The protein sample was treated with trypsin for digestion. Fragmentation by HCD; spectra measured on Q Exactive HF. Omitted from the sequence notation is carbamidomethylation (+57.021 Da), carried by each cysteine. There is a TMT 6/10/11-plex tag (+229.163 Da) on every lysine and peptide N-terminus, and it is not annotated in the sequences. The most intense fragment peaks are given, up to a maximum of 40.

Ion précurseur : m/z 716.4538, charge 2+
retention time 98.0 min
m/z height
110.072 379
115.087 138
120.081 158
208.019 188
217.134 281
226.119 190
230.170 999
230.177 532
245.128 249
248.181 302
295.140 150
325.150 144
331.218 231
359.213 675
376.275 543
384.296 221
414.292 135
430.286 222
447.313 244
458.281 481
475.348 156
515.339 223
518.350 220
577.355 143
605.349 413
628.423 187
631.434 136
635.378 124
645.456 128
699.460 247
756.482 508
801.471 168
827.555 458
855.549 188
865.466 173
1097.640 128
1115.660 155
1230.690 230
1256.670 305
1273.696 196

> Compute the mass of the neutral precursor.
1430.893 Da, the result of (m/z minus 1.00728) times 2.

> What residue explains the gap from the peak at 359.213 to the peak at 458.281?
A gap of 99.068 fits valine (V), residue mass 99.068.

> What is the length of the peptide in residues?
It contains 9 residues.

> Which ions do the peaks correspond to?
imm(F) = 120.081 | intact tag = 230.170 | a1 = 331.218 | b1 = 359.213 | y1 = 376.275 | a2 = 430.286 | y2 = 447.313 | b2 = 458.281 | y3 = 518.350 | a3 = 577.355 | b3 = 605.349 | y4 = 631.434 | b5 = 801.471 | y6 = 827.555

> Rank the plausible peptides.
  EVFPVLAAK | 99%

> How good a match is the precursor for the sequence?
Computed m/z 716.4524, giving +1.9 ppm error.